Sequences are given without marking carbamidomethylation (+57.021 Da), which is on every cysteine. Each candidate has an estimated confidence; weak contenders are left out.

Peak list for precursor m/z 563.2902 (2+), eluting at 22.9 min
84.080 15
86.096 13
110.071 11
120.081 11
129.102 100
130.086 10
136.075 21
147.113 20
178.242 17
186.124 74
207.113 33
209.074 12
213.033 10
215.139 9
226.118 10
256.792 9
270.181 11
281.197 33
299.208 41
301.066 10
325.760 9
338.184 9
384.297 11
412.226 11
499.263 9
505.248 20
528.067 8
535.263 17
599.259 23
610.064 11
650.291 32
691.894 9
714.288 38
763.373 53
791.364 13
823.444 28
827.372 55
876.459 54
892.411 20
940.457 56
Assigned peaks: 338.184 is y2, 599.259 is y4, 714.288 is y5, 827.372 is y6, 940.457 is y7, 186.124 is b2, 299.208 is b3, 535.263 is y4-64, 650.291 is y5-64, 763.373 is y6-64, 876.459 is y7-64, 281.197 is b3-18, 84.080 is imm K-17, 86.096 is imm L/I, 136.075 is imm Y
Call: GKLIDNM(ox)YR
Match confidence: 99%
Competing matches: none
Molecular formula: C48H80N14O15S | Calculated mass: 1124.5648 Da | Mass error: +0.9 ppm | Bond coverage: 5 of 8 | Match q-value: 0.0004 | Measured neutral mass: 1124.566 Da

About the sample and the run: Sample source (organism): Prevotella intermedia ATCC 25611 = DSM 20706. Recorded for this sample: strain: ATCC 25611; medium: brain-heart infusion and tryptic soy broth with hemin, vitamin K and cysteine; time: 24 h growth. Proteolytic enzyme: trypsin. The instrument was Orbitrap Fusion Lumos.